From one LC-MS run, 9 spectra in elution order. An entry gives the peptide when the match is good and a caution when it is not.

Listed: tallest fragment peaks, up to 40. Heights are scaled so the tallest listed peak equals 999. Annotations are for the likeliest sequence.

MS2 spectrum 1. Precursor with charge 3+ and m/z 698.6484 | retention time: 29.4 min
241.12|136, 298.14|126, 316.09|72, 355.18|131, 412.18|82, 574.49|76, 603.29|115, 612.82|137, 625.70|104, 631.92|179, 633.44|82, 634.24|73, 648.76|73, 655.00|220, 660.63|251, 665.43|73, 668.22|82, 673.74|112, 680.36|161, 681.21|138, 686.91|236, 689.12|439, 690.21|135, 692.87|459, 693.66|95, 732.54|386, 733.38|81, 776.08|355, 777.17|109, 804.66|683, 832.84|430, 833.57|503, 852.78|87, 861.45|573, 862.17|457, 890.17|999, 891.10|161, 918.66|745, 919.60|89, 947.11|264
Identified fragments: none
Rank 1: not identified

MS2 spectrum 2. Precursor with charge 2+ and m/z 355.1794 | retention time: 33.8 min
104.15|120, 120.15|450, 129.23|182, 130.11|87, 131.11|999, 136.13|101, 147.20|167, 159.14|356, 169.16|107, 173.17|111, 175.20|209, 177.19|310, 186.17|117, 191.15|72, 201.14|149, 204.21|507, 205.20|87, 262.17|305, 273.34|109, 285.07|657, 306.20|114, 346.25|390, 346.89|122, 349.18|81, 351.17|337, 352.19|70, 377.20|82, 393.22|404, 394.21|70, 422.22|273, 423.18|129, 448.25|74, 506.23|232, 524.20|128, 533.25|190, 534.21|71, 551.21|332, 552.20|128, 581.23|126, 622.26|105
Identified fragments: imm(F) 120.15, a(2) 131.11, y(1) 147.20, b(2) 159.14, y(2)-H2O 186.17, y(2) 204.21, prec-H2O++ 346.25, y(3) 351.17, y(3) isotope 352.19, y(4) 422.22, b(5) 506.23, y(5)-H2O 533.25, y(5) 551.21, y(5) isotope 552.20, y(6) 622.26
Rank 1: SAEAFGK
Conf.: 98%
Close rivals: n/a
Chemical formula: C31H48N8O11; Calculated monoisotopic mass: 708.3443 Da

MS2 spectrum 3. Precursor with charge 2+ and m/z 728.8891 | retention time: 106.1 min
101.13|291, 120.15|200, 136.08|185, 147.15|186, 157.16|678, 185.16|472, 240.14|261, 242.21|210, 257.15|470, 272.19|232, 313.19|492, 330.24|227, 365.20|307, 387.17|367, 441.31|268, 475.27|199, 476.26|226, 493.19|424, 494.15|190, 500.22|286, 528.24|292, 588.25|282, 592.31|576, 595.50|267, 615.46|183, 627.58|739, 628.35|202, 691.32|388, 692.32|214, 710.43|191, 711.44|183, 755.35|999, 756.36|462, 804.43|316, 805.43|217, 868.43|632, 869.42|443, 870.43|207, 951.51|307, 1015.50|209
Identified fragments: none
Rank 1: unidentified

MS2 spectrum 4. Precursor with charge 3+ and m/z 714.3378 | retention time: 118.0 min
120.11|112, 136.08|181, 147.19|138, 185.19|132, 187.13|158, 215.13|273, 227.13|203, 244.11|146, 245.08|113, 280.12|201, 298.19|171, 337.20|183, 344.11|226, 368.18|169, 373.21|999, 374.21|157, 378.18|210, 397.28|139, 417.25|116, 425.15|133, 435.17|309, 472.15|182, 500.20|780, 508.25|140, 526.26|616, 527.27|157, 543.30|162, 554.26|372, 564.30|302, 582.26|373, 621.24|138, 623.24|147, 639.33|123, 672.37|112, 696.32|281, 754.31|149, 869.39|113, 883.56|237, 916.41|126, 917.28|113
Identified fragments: none
Rank 1: no peptide assigned

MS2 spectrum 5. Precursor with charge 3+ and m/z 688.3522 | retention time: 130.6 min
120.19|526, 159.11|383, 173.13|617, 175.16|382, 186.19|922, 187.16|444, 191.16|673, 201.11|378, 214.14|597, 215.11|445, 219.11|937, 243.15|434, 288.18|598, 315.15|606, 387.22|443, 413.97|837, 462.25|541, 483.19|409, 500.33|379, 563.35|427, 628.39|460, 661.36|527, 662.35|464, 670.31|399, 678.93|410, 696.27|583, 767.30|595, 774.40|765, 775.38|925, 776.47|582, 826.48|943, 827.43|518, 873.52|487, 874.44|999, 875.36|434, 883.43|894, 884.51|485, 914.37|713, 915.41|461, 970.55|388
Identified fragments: none
Rank 1: unidentified

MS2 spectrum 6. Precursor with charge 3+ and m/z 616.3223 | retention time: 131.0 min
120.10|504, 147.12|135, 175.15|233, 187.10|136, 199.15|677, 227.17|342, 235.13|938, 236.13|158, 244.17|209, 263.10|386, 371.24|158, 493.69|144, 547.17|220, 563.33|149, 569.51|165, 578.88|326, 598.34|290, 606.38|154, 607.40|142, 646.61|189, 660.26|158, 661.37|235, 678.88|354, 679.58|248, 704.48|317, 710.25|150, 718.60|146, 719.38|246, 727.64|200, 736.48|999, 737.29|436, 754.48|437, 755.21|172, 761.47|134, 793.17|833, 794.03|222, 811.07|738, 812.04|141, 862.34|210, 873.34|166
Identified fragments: imm(F) 120.10, y(1) 147.12, a(2) 199.15, b(2) 227.17, y(2) 244.17, y(9)++ 569.51, y(15)+++ 578.88, y(5) 606.38, y(11)++ 661.37, b(13)-H2O++ 736.48, y(13)++ 754.48, y(14)++ 811.07
Rank 1: LILADALC[+57.0215]YAHTFNPK
Conf.: 85%
Close rivals: something else 15%
Chemical formula: C85H131N21O23S; Calculated monoisotopic mass: 1845.9447 Da

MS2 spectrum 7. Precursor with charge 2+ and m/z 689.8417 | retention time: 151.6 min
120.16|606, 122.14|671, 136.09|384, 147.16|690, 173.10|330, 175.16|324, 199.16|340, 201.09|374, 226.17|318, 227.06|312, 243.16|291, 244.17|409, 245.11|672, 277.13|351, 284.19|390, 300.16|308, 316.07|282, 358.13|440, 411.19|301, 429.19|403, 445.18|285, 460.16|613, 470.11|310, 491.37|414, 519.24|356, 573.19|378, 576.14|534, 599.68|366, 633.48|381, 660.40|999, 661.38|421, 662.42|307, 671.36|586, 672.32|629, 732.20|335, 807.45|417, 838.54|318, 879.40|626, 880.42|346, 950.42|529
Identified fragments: imm(F) 120.16, y(1) 147.16, b(2) 245.11, b(3) 358.13, b(4)-H2O 411.19, b(4) 429.19, y(7) 879.40, y(7) isotope 880.42, y(8) 950.42
Rank 1: EDLAAFVEELDK
Conf.: 95%
Close rivals: n/a
Chemical formula: C61H95N13O23; Calculated monoisotopic mass: 1377.6664 Da

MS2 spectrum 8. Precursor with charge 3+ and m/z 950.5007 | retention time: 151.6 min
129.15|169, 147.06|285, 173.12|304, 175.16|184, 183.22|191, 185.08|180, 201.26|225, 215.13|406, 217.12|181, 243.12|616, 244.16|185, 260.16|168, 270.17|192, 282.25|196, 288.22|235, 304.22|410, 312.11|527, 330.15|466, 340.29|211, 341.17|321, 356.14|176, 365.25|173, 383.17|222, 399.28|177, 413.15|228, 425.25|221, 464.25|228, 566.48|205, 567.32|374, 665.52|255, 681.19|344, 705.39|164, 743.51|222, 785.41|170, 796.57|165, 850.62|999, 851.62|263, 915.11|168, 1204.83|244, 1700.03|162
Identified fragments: y(1)-H2O 129.15, y(1) 147.06, a(2) 215.13, b(2) 243.12, y(2) 260.16, b(3)-H2O 312.11, b(3) 330.15, b(4)-H2O 425.25, y(4) 464.25, y(15)+++ 567.32, b(13)++ or y(12)++ 681.19, y(6) 705.39, y(15)++ 850.62, y(16)++ 915.11, y(15) 1700.03
Rank 1: LESLSAATTFEPLEPVKDTDIQGFLK
Conf.: 90%
Close rivals: n/a
Chemical formula: C129H205N29O43; Calculated monoisotopic mass: 2848.4746 Da

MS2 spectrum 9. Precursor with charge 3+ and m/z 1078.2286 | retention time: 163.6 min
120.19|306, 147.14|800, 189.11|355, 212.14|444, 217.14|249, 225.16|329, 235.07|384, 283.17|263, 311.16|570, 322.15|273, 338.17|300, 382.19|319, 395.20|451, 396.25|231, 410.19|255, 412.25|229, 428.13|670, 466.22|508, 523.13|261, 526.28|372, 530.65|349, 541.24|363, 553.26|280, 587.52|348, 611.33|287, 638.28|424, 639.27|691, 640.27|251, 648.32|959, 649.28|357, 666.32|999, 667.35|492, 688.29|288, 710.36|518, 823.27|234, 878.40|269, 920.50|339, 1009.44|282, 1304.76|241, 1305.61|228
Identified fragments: imm(F) 120.19, y(2)-H2O 217.14, b(2) 225.16, y(2) 235.07, y(3) 322.15, b(3) 338.17, b(7)++ 382.19, b(4) 466.22, b(5) 553.26, b(6)-H2O 648.32, b(6)-H2O isotope 649.28, b(6) 666.32, b(6) isotope 667.35, b(8) 878.40, y(10) 1009.44, b(12) 1304.76, b(12) isotope 1305.61
Rank 1: SHIQSLPDLSLLPNVTGGLAPLPSAGDLFSTD
Conf.: 90%
Close rivals: n/a
Chemical formula: C144H230N36O48; Calculated monoisotopic mass: 3231.6663 Da

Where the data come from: This sample is of Mus musculus origin. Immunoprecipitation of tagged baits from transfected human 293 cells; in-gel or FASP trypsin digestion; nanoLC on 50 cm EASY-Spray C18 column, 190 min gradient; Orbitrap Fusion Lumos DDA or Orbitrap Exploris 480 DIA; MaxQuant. Digestion enzyme: trypsin. The spectra were recorded with HCD fragmentation. Low-resolution MS/MS; allow 0.5 m/z on fragment masses.